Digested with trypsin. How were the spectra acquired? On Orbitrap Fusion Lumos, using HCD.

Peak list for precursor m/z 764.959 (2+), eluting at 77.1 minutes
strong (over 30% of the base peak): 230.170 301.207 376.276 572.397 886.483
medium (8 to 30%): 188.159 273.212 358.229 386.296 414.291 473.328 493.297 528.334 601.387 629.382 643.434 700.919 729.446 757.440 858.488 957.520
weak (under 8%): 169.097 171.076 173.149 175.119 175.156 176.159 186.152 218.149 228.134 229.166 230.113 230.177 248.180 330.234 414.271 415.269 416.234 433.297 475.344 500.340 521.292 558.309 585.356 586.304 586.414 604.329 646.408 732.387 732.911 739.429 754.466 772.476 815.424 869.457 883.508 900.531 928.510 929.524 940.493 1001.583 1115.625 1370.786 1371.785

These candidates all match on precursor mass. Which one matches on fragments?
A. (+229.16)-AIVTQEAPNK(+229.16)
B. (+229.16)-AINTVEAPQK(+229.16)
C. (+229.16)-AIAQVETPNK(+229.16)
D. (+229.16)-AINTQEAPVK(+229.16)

Option D, (+229.16)-AINTQEAPVK(+229.16). Matched b and y fragment ions: 5 for A, 10 for B, 5 for C and 15 for D.

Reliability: high, 99%
Peaks accounted for: 230.170: whole tag, 572.397: y3+, 301.207: b1+, 376.276: y1+, 886.483: b6+, 528.334: b3+, 273.212: a1+, 643.434: y4+, 414.291: b2+, 757.440: b5+, 957.520: b7+, 629.382: b4+, 858.488: a6+, 386.296: a2+, 601.387: a4+, 729.446: a5+, 772.476: y5+, 929.524: a7+, 500.340: a3+, 475.344: y2+, 739.429: b5-H2O+, 900.531: y6+, 869.457: b6-NH3+, 1115.625: y8+, 1001.583: y7+, 754.466: y5-H2O+, 883.508: y6-NH3+, 940.493: b7-NH3+, 230.113: int(TQ), 228.134: int(IN), 169.097: int(AP)